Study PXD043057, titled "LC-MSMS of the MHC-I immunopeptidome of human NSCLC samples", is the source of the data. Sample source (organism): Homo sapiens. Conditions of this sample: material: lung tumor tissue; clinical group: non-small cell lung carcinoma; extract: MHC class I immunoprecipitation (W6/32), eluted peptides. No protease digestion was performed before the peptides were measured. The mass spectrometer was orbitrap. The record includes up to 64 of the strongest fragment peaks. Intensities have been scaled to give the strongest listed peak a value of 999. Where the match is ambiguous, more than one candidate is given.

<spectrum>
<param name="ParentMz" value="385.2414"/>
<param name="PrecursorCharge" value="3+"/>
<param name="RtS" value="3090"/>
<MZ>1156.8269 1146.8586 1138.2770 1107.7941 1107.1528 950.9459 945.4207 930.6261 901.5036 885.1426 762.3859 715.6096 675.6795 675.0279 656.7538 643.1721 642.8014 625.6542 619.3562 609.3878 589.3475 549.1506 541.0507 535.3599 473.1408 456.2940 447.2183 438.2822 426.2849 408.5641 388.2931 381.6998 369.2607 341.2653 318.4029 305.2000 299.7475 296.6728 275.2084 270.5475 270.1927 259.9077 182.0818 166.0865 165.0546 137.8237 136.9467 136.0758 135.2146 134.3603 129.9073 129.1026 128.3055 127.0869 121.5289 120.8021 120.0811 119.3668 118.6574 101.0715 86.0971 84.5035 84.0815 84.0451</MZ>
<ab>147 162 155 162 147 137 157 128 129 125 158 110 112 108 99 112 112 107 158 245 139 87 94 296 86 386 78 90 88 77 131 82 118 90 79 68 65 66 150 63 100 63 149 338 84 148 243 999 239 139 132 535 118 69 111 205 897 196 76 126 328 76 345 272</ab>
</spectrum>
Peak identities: y2 (275.21); y3 (388.29); y4 (535.36); b2 (270.19); b3 (369.26); b4 (456.29); b5 (619.36); y1-H2O (129.10); b2-NH3^2 (127.09); b4-H2O (438.28); a3 (341.27); K-NH3 immonium (84.08); L/I immonium (86.10); F immonium (120.08); Y immonium (136.08)
Call: RLVSYFIKK, 99%
Modified residues: none; Elemental formula: C56H92N14O12; Calculated monoisotopic mass: 1152.7019 Da; Bond coverage: 6 of 8; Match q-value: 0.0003; Taxon: Homo sapiens; Observed mass: 1152.702 Da; Order not shown by the fragments: R1-L2